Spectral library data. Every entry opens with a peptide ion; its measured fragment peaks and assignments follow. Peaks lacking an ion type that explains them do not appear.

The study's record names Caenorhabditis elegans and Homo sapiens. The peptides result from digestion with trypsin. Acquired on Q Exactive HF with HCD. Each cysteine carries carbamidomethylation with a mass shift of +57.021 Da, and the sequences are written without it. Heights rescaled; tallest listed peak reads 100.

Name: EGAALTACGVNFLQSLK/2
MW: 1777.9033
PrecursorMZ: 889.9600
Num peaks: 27
129.103 40 y1-H2O
130.087 17 y1-NH3
147.113 50 y1
187.072 30 b2
200.104 31 int GAA
240.097 34 b3-H2O
258.109 100 b3
260.196 18 y2
268.166 23 int ALT-H2O
286.177 17 int ALT
301.154 22 a4
311.135 61 b4-H2O
313.187 15 int GAAL
329.146 67 b4
347.230 44 y3
457.281 16 y4-H2O
458.259 16 y4-NH3
475.289 47 y4
525.268 35 b6-H2O
588.377 34 y5
849.487 44 y7
988.547 19 y9-NH3
1005.576 53 y9
1165.607 80 y10
1236.640 70 y11
1337.688 90 y12
1450.770 25 y13
How sure: 99%

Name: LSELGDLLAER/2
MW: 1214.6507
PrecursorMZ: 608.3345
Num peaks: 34
84.045 4 imm(E-H2O)
86.097 100 imm(L/I)
102.056 33 imm(E)
158.093 4 y1-NH3
171.114 2 int LG
173.129 32 a2
175.119 33 y1
183.113 33 b2-H2O
185.129 2 int LA
189.087 8 int SE-CO
199.071 12 int SE-H2O
201.124 25 b2
215.138 17 int EL-CO
217.082 21 int SE
225.124 3 int EL-H2O
229.119 3 int DL
243.134 4 int EL
286.141 8 int LGD
287.137 3 y2-NH3
304.162 7 y2
312.156 43 b3-H2O
330.166 24 b3
358.172 4 y3-NH3
375.200 19 y3
399.227 3 int LGDL
488.282 21 y4
601.368 42 y5
716.396 17 y6
773.415 90 y7
886.501 44 y8
997.531 5 y9-H2O
1015.541 22 y9
1084.557 3 y10-H2O
1102.577 32 y10
How sure: 99%